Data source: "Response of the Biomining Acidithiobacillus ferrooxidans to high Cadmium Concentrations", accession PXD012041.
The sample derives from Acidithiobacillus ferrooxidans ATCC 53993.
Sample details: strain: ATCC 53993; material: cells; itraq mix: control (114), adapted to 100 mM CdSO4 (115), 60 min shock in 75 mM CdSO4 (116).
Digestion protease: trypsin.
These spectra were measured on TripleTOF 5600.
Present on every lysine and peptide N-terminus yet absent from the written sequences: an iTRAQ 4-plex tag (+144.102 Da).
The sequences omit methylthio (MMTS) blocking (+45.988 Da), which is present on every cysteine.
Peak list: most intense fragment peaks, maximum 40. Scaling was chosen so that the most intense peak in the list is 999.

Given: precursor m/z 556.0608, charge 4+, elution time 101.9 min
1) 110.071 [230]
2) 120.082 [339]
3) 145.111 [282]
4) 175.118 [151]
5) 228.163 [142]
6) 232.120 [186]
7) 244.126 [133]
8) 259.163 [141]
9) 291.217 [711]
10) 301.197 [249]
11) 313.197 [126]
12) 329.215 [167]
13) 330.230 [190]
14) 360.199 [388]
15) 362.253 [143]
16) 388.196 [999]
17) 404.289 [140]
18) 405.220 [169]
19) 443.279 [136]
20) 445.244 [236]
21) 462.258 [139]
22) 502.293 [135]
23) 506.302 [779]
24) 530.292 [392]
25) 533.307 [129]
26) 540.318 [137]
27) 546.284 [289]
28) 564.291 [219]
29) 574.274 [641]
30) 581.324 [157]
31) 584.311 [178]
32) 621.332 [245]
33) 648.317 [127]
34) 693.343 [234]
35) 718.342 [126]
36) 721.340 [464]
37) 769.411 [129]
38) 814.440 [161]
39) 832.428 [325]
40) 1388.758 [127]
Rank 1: GGEWFLNLGKPNNGGTK (confidence 0.90)
Mods: only the fixed ones
Calculated monoisotopic mass: 2220.2017 Da
Share of listed intensity explained: 44%
Cleavages seen: 5 of 16
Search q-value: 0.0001
Source protein: NADH-quinone oxidoreductase subunit F (DN052_09465, A0A2W1K299)
Precursor neutral mass: 2220.214 Da
Assigned peaks: {"120.082": "immonium F", "291.217": "y1", "360.199": "a3", "388.196": "b3", "506.302": "y4", "574.274": "b4", "693.343": "a5", "721.340": "b5"}